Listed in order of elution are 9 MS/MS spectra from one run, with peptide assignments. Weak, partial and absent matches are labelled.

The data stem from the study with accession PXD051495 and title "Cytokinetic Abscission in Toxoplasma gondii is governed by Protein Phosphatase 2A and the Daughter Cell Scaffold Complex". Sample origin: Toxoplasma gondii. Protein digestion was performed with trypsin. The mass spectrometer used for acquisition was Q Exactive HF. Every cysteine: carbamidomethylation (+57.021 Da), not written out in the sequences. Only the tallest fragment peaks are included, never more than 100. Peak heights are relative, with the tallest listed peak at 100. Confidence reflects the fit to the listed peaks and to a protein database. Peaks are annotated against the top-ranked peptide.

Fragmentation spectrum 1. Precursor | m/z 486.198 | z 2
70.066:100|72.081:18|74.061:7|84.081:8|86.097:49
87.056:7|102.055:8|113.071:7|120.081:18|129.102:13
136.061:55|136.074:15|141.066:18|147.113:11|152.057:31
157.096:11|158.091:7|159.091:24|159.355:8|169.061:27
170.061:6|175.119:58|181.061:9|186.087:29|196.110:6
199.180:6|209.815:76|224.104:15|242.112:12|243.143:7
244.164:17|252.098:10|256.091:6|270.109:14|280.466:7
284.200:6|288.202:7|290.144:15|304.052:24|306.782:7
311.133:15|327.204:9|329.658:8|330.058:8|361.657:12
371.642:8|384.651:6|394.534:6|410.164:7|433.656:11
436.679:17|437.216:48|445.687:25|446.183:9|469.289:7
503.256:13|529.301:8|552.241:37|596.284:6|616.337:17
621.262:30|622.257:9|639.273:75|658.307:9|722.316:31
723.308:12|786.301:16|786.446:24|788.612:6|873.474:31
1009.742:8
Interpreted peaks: y1 175.12 | y2 290.14 | y3 437.22 | y4 552.24 | y5 639.27 | y6 786.30 | b2 186.09 | y5-H2O 621.26 | y5-H2O^2+ 311.13 | y6-H2O^2+ 384.65 | b2-NH3 169.06 | a2 158.09 | immonium N 87.06 | immonium F 120.08
Best match: ANM[Oxidation]SDFDR (99%)
Mods: oxidation on M3
Molecular formula: C38H58N12O16S
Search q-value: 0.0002
Precursor neutral mass: 970.381 Da

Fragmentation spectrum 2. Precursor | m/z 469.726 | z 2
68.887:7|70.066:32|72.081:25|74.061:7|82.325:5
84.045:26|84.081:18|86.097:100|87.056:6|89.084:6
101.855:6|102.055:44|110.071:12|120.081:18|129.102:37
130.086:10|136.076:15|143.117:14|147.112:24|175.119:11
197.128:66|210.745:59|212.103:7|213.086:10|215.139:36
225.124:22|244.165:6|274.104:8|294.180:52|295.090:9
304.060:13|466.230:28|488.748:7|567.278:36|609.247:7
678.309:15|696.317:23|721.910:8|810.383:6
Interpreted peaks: y1 147.11 | y2 294.18 | y4 466.23 | y5 567.28 | y6 696.32 | y1-H2O 129.10 | y1-NH3 130.09 | y6-H2O 678.31 | b2-H2O 225.12 | a1 102.06 | a2 215.14 | int TGD 274.10 | immonium T 74.06 | immonium E-H2O 84.05 | immonium K-NH3 84.08 | immonium L/I 86.10 | immonium F 120.08
Best match: ELETGDFK (99%)
Mods: none
Molecular formula: C41H63N9O16
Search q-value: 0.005
Precursor neutral mass: 937.437 Da

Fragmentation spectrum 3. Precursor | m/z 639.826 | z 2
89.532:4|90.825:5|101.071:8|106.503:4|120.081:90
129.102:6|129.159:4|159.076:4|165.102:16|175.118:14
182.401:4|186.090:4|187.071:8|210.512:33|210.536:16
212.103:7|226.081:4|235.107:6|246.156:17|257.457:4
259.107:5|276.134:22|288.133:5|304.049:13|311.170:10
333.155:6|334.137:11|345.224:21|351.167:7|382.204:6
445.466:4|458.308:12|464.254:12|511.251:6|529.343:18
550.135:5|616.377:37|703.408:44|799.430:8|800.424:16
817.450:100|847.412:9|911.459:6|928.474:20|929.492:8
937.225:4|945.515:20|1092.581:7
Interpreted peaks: y1 175.12 | y2 246.16 | y3 345.22 | y4 458.31 | y5 529.34 | y6 616.38 | y7 703.41 | y8 817.45 | y9 945.52 | y10 1092.58 | b2 187.07 | b3 334.14 | y8-NH3 800.42 | y9-NH3 928.47 | y9-H2O^2+ 464.25 | a2 159.08 | int FQ 276.13 | immonium Q 101.07 | immonium F 120.08
Best match: ADFQNSSAIVAR (99%)
Mods: none
Molecular formula: C54H87N17O19
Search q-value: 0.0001
Precursor neutral mass: 1277.637 Da

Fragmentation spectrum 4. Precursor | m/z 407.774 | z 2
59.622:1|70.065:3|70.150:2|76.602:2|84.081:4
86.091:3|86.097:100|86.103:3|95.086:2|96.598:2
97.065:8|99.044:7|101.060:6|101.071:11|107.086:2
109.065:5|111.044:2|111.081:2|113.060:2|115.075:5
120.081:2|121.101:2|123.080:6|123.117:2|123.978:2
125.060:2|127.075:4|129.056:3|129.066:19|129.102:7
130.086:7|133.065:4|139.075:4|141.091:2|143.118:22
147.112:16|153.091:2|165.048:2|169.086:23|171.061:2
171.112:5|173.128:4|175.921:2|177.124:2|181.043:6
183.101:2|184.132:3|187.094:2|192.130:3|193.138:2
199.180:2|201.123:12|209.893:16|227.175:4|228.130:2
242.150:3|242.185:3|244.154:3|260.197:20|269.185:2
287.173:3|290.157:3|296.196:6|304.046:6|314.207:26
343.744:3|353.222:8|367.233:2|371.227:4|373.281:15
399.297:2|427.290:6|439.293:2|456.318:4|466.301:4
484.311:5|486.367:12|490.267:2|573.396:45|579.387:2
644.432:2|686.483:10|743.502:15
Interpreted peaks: y1 147.11 | y2 260.20 | y3 373.28 | y4 486.37 | y5 573.40 | y6 686.48 | y6^2+ 343.74 | y7 743.50 | b2 129.07 | b3 242.15 | y1-H2O 129.10 | y1-NH3 130.09 | y2-H2O 242.19 | a2 101.07 | int GL-CO 143.12 | int GL 171.11 | int LS-CO 173.13 | int LL-CO 199.18 | int LS 201.12 | int LL 227.18 | int LSL-H2O 296.20 | int LSL 314.21 | int GLSL 371.23 | int LSLL 427.29 | immonium K-NH3 84.08 | immonium L/I 86.10
Best match: AGLSLLLK (99%)
Mods: none
Molecular formula: C38H71N9O10
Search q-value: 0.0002
Precursor neutral mass: 813.533 Da

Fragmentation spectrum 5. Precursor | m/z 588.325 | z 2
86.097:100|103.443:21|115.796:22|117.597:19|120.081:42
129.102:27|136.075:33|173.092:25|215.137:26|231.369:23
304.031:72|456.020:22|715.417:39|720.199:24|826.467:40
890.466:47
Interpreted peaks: y8 890.47 | b2 173.09 | immonium L/I 86.10
Best match: TAIEAAAM[Oxidation]LLR (60%)
Precursor neutral mass: 1174.635 Da

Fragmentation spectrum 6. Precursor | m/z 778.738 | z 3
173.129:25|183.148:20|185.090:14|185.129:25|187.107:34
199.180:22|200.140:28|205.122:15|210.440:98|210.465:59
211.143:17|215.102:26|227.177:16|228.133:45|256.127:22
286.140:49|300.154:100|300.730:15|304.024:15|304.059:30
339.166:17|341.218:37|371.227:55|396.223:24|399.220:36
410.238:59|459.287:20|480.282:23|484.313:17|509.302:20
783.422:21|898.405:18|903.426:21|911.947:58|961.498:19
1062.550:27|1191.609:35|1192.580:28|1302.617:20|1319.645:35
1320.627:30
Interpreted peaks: y4 480.28 | y9 961.50 | y10 1062.55 | y11 1191.61 | y12 1319.65 | y17^2+ 911.95 | b2 185.13 | b3 300.15 | b4 399.22 | y12-NH3 1302.62 | y17-NH3^2+ 903.43 | a4 371.23 | int PSA 256.13 | int ADV 286.14
Best match: LADVLPSATFQETSSAHVFSVK (90%)
Mods: none
Molecular formula: C105H164N26O34
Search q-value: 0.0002
Precursor neutral mass: 2333.192 Da

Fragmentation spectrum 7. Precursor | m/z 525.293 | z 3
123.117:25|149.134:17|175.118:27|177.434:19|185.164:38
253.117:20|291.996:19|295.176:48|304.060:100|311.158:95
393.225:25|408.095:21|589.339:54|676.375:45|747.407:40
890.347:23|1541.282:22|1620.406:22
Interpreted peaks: y1 175.12 | y3 393.23 | y5 589.34 | y5^2+ 295.18 | y6 676.38 | y7 747.41 | a2 185.16
Best match: LVELDTGVASPVFAR (90%)
Mods: none
Molecular formula: C71H116N18O22
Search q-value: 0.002
Precursor neutral mass: 1572.857 Da

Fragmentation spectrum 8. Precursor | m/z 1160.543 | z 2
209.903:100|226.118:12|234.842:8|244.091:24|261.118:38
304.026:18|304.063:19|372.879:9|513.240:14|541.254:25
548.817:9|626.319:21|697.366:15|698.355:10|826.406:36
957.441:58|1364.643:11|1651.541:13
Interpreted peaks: y2 261.12 | b4 513.24 | b5 626.32 | b6 697.37 | b7 826.41 | b8 957.44 | y2-NH3 244.09 | b12-H2O 1364.64 | int PQ 226.12 | int PQSID 541.25
Best match: FEVHIAEMPQSIDASQYINQ (90%)
Mods: none
Molecular formula: C102H154N26O34S
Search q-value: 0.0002
Precursor neutral mass: 2319.071 Da

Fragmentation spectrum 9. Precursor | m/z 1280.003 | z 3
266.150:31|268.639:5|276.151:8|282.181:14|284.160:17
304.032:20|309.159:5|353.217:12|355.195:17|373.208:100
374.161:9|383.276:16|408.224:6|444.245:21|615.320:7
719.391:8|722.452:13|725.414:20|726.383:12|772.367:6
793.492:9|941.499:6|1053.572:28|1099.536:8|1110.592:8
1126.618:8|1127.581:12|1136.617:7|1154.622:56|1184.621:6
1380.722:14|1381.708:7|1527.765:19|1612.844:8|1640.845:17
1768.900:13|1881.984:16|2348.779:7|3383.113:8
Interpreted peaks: y3 276.15 | y4 373.21 | y5 444.25 | y8 725.41 | b3 383.28 | b6 722.45 | b7 793.49 | b9 1053.57 | b10 1154.62 | b12 1380.72 | b13 1527.77 | b14 1640.85 | b15 1768.90 | b16 1881.98 | b16^2+ 941.50 | y4-H2O 355.20 | b6-NH3^2+ 353.22 | b10-H2O 1136.62 | a10 1126.62 | int PSV-H2O 266.15 | int PIA 282.18 | int PSV 284.16
Best match: RLLPLEAMETPEFLQLQNEISSSLSTGQPIAAPSVA (90%)
Mods: none
Molecular formula: C169H277N43O56S
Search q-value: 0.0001
Precursor neutral mass: 3836.987 Da